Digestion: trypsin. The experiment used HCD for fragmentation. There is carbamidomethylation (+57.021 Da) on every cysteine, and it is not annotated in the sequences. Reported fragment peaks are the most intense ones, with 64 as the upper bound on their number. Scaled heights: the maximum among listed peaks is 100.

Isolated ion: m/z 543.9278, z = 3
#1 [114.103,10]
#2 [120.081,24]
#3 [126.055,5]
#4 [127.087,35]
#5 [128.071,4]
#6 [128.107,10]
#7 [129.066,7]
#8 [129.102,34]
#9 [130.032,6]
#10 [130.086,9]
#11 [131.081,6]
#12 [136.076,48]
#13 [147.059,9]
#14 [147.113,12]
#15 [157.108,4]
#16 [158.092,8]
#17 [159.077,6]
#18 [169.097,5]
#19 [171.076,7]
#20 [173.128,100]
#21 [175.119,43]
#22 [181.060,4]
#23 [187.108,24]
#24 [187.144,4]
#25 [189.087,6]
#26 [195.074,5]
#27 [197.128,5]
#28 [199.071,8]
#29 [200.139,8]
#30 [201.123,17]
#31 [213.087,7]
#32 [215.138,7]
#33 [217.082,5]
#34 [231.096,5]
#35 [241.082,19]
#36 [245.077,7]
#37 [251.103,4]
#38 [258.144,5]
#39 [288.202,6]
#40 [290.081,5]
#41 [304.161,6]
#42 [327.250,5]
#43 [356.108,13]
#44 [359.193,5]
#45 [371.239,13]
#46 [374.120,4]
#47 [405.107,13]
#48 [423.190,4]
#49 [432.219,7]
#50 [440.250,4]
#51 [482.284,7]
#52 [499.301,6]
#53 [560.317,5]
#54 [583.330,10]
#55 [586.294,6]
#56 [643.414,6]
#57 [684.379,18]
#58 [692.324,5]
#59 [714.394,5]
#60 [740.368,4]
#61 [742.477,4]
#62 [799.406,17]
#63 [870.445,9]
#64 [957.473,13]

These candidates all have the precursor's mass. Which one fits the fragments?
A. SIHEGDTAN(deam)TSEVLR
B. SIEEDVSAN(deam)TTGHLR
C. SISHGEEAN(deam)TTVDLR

B = SIEEDVSAN(deam)TTGHLR.

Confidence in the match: secure
Peak annotations:
ion	m/z
y(1)	175.119
y(2)	288.202
y(4)	482.284
y(5)	583.330
y(6)	684.379
y(7)	799.406
y(8)	870.445
y(9)	957.473
y(11)++	586.294
b(2)	201.123
y(1)-H2O	157.108
y(1)-NH3	158.092
a(2)	173.128
internal-VSA	258.144
internal-EED-H2O	356.108
internal-EED	374.120